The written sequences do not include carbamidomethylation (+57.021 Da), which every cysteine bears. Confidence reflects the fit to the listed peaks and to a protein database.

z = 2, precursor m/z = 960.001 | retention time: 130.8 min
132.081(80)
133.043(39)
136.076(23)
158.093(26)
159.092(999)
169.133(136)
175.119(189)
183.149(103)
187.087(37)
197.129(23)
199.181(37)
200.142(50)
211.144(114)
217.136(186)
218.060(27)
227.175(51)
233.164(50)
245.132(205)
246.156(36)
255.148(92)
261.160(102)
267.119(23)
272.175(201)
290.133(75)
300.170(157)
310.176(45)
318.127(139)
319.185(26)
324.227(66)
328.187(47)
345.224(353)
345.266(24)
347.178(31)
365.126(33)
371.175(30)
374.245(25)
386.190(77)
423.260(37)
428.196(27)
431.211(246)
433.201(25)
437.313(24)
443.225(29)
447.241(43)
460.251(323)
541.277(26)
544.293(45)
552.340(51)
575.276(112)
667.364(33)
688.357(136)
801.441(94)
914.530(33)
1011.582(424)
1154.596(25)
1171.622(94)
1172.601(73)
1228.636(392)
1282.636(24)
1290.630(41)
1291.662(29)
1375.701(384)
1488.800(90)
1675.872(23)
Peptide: LMWLFGCPLLLDDVAR, probability 99%
Modified residues: only the fixed ones; Calculated monoisotopic mass: 1917.9845 Da; Share of listed intensity explained: 85%; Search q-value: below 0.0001; Organism: Homo sapiens; Neutral mass: 1917.987 Da
Peak identities: imm C(cam) = 133.043; y1-NH3+ = 158.093; imm W = 159.092; y1+ = 175.119; int(PL-CO) = 183.149; int(LL-CO) = 199.181; int(PL) = 211.144; a2+ = 217.136; int(GC) = 218.060; int(LL) = 227.175; int(LF-CO) = 233.164; b2+ = 245.132; y2+ = 246.156; int(LF) = 261.160; int(WL-CO) = 272.175; int(MW-CO) = 290.133; int(WL) = 300.170; int(MW) = 318.127; int(PLL) = 324.227; y3+ = 345.224; int(FGC) = 365.126; int(CPL) = 371.175; int(GCPL) = 428.196; b3+ = 431.211; int(PLLL) = 437.313; y4-NH3+ = 443.225; int(WLF) = 447.241; y4+ = 460.251; b4+ = 544.293; int(PLLLD) = 552.340; y5+ = 575.276; int(PLLLDD) = 667.364; y6+ = 688.357; y7+ = 801.441; y8+ = 914.530; y9+ = 1011.582; y10-NH3+ = 1154.596; y10+ = 1171.622; y11+ = 1228.636; y12+ = 1375.701; y13+ = 1488.800

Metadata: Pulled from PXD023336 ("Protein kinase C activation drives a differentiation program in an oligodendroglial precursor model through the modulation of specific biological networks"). The sample analysed here came from Homo sapiens. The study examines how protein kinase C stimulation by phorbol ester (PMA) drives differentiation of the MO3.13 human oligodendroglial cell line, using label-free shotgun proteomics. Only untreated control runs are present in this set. The sample: strain: MO3.13 oligodendroglial cell line; material: cells; treatment: untreated control; medium: DMEM high glucose with 10% FBS. Proteolytic enzyme: trypsin. The spectra come from Q Exactive, and fragmentation was by HCD.